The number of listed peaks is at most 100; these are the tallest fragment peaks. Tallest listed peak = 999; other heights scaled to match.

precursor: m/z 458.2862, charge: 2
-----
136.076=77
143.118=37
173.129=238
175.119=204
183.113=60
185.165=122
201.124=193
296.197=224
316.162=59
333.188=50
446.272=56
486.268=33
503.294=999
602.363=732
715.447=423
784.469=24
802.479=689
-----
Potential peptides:
1. ISLVGLSAR (prob. 99%)
Modified residues: none
Theoretical neutral mass: 914.5549 Da
Bond coverage: 7 of 8
Measured neutral mass: 914.558 Da
Ion assignments: y1 (175.119), y3 (333.188), y4 (446.272), y5 (503.294), y6 (602.363), y7 (715.447), y8 (802.479), b2 (201.124), y3-NH3 (316.162), y5-NH3 (486.268), y8-H2O (784.469), b2-H2O (183.113), b3-H2O (296.197), a2 (173.129)

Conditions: Peptides were produced with trypsin as the protease. Recorded on Q Exactive HF.